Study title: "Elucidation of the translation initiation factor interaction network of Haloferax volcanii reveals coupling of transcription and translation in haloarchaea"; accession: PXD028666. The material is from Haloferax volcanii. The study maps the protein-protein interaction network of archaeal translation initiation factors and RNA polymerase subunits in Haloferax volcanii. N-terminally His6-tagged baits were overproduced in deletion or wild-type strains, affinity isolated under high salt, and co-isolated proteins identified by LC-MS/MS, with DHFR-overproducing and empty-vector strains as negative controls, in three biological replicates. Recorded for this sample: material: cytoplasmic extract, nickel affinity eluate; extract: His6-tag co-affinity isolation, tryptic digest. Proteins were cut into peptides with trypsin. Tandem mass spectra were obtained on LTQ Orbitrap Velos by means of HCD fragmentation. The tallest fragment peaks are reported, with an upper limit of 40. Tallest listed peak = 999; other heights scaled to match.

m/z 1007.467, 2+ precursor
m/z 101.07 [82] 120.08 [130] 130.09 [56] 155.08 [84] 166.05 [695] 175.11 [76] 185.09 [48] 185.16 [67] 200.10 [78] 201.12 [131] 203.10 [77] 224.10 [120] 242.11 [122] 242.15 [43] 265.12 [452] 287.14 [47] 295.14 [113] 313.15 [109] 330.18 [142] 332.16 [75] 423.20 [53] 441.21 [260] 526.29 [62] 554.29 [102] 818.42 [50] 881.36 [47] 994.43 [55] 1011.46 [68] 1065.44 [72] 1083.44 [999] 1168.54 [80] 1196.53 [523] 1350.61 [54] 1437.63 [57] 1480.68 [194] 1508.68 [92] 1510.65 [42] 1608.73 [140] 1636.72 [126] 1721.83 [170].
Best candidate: TTFESMRDDLPGSAQIVM[Oxidation]
Match confidence: 99%
Other possibilities: n/a
Mods: oxidation on M18
Intensity explained: 83%
Backbone bonds with an ion: 9 of 17
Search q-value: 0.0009
Source protein: Dihydrofolate reductase HdrA (hdrA, P15093)
Species: Haloferax volcanii
Explained peaks: 101.07 immonium Q, 120.08 immonium F, 155.08 internal PG, 166.05 y1, 175.11 a2, 185.09 b2-18, 200.10 internal AQ, 201.12 y2-64, 203.10 b2, 224.10 internal PGS-18, 242.11 internal PGS, 242.15 internal QI, 265.12 y2, 287.14 internal SAQ, 313.15 internal PGSA, 332.16 b3-18, 441.21 internal PGSAQ, 554.29 internal PGSAQI, 1065.44 b9-18, 1083.44 b9, 1196.53 b10, 1350.61 b12, 1437.63 b13, 1480.68 a14, 1508.68 b14, 1608.73 a15, 1636.72 b15